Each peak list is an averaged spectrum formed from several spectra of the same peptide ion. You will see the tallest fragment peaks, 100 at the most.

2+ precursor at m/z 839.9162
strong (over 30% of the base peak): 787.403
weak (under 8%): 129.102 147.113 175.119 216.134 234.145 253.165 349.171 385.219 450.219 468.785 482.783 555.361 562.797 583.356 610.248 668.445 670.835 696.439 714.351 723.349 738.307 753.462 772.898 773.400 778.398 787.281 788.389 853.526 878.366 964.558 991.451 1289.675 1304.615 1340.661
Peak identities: 147.113 [y1]; 234.145 [y2]; 349.171 [y3]; 450.219 [y4]; 610.248 [y5]; 738.307 [y7]; 385.219 [b3]; 583.356 [b5]; 696.439 [b6]; 753.462 [b7]; 723.349 [b13^2]; 129.102 [y1-H2O]; 216.134 [y2-H2O]; 253.165 [b2-NH3]; 555.361 [a5]; 668.445 [a6]
Top candidate: LRDVVIGM[Carbamidomethyl]GAC[Carbamidomethyl]TDSK - 99%
Modified residues: carbamidomethylation on M8 and carbamidomethylation on C11
Theoretical neutral mass: 1677.8178 Da
Matched intensity: 21%
Protein match: Purine nucleoside phosphorylase DeoD-type (deoD, P0ABP8)
Species: Escherichia coli
Residues whose order the peaks leave open: L1-D3, G9-A10

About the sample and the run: The sample is from Escherichia coli. Tandem mass spectra were obtained by HCD.